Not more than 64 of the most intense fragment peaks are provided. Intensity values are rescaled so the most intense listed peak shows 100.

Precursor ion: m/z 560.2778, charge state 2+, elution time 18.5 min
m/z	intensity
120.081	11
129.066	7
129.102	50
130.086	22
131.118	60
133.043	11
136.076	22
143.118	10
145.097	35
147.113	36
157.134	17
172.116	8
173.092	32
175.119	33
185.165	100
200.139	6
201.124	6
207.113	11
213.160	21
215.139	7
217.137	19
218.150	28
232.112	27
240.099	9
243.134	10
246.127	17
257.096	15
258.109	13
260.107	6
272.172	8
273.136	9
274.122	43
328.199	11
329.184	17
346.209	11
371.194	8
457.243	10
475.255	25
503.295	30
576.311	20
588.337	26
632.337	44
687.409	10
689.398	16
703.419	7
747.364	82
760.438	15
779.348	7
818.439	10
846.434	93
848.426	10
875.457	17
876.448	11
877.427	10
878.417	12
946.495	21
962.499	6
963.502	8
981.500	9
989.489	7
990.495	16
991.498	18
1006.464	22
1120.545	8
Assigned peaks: y1+ +R 175.12 | y5+ 503.30 | y6+ +E 632.34 | y7+ +D 747.36 | y8+ +V 846.43 | y9+ +C[+57.0215] 1006.46 | b2+ +LC[+57.0215] 274.12 | a2+ 246.13 | internal EGA-H2O 240.10 | internal EGA 258.11 | internal GATV 329.18 | imm(C(cam)) 133.04
Match: LC[+57.0215]VDEGATVR
Confidence: near certain
Mods: carbamidomethylation on C2 | Mass error: +1.8 ppm | Intensity explained: 31% | Cleavages seen: 6 of 9 | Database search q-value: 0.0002 | Observed mass: 1118.541 Da | Residues the ladder does not order: G6-V9

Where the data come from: Enzymatic digestion was performed using trypsin. MS/MS on Q Exactive HF, fragmentation by HCD.